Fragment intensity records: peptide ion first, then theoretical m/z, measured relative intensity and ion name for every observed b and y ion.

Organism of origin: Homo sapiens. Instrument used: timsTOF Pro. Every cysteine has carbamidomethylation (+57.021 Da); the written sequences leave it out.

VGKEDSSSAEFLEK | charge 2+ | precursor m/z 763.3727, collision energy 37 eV
276.16/38 = y2
285.19/31 = b3
389.24/41 = y3
414.23/100 = b4
529.26/31 = b5
536.31/31 = y4
616.29/31 = b6
665.35/44 = y5
703.33/8 = b7
736.39/42 = y6
790.36/8 = b8
823.42/49 = y7
861.39/14 = b9
910.45/17 = y8
990.44/36 = b10
997.48/27 = y9
1112.51/27 = y10
1241.55/30 = y11
1250.59/7 = b12
1379.63/14 = b13
1426.67/22 = y13

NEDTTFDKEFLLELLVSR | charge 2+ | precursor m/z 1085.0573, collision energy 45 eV
262.15/78 = y2
359.12/100 = b3
460.17/73 = b4
474.30/75 = y4
561.22/73 = b5
587.39/33 = y5
716.43/86 = y6
823.31/21 = b7
829.51/68 = y7
942.60/48 = y8
1080.45/87 = b9
1227.52/41 = b10
1346.80/17 = y11

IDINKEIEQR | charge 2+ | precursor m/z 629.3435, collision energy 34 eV
229.12/28 = b2
303.18/9 = y2
342.20/22 = b3
432.22/26 = y3
456.25/25 = b4
545.30/29 = y4
584.34/8 = b5
674.35/100 = y5
713.38/25 = b6
802.44/43 = y6
826.47/11 = b7
916.48/31 = y7
955.51/4 = b8
1029.57/12 = y8
1144.60/9 = y9

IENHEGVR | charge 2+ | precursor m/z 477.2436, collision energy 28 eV
243.13/2 = b2
274.19/5 = y2
331.21/50 = y3
357.18/6 = b3
460.25/68 = y4
494.24/11 = b4
597.31/48 = y5
623.28/12 = b5
680.30/4 = b6
711.35/100 = y6
779.37/4 = b7
840.40/47 = y7

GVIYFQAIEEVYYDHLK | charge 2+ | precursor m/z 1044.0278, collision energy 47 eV
260.20/51 = y2
270.18/75 = b3
397.26/97 = y3
433.24/100 = b4
512.28/15 = y4
580.31/100 = b5
675.35/44 = y5
708.37/49 = b6
779.41/66 = b7
838.41/87 = y6
892.49/45 = b8
937.48/30 = y7
1021.54/30 = b9
1066.52/51 = y8
1150.58/23 = b10
1195.56/64 = y9
1249.65/39 = b11
1308.65/47 = y10
1379.68/56 = y11
1507.74/46 = y12

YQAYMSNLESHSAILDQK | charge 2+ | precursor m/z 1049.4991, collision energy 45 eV
275.17/100 = y2
292.13/51 = b2
363.17/93 = b3
390.20/93 = y3
503.28/80 = y4
526.23/47 = b4
616.37/43 = y5
657.27/71 = b5
687.40/16 = y6
744.30/60 = b6
774.44/74 = y7
911.49/54 = y8
971.43/57 = b8
998.53/37 = y9
1127.57/83 = y10
1187.50/70 = b10
1482.63/30 = b13
1595.72/30 = b14

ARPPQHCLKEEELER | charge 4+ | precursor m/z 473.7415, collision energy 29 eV
304.16/20 = y2
325.20/72 = b3
344.19/28 = b6++
417.25/72 = y3
422.25/44 = b4
424.20/47 = b7++
466.74/39 = y7++
480.75/30 = b8++
523.28/44 = y8++
544.79/37 = b9++
546.29/51 = y4
550.31/85 = b5
603.30/37 = y9++
609.31/47 = b10++
671.82/39 = y10++
675.33/34 = y5
687.37/35 = b6
804.37/100 = y6
847.40/33 = b7
932.47/22 = y7
1045.55/29 = y8

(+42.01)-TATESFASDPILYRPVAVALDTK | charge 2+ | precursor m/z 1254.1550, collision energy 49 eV
248.16/100 = y2
476.27/69 = y4
532.22/90 = b5
547.31/92 = y5
717.41/60 = y7
750.33/23 = b7
913.54/25 = y9
952.39/85 = b9
1069.64/79 = y10
1162.53/21 = b11
1555.92/48 = y14

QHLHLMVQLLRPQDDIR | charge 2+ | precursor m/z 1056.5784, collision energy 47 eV
266.12/46 = b2
288.20/87 = y2
403.23/81 = y3
516.27/54 = b4
629.35/100 = b5
646.32/75 = y5
760.39/70 = b6
859.46/17 = b7

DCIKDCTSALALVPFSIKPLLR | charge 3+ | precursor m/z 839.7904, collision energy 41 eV
276.06/16 = b2
389.15/27 = b3
396.65/35 = b6++
413.78/26 = y7++
447.18/28 = b7++
487.31/45 = y8++
490.69/32 = b8++
498.34/13 = y4
517.24/22 = b4
526.21/39 = b9++
535.84/100 = y9++
582.75/73 = b10++
585.37/50 = y10++
618.27/67 = b11++
626.43/29 = y5
632.27/31 = b5
641.92/18 = y11++
674.82/24 = b12++
677.43/35 = y12++
724.35/27 = b13++
739.52/6 = y6
826.55/12 = y7
893.35/14 = b7
973.62/12 = y8
1001.06/6 = y18++
1051.42/32 = b9
1070.67/51 = y9
1164.50/30 = b10
1169.74/12 = y10
1235.54/24 = b11
1282.82/6 = y11
1348.62/16 = b12
1447.69/25 = b13

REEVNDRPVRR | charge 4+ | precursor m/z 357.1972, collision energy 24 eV
264.17/43 = y4++
286.15/55 = b2
399.74/68 = y6++
415.19/98 = b3
430.29/24 = y3
450.22/12 = b7++
456.76/100 = y7++
514.26/48 = b4
527.34/15 = y4
548.28/44 = b9++
626.33/41 = b10++
628.30/36 = b5
743.33/12 = b6

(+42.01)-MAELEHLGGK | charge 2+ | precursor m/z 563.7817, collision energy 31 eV
374.14/70 = b3
374.24/55 = y4
511.30/44 = y5
640.34/70 = y6
866.41/39 = b7
882.47/100 = y8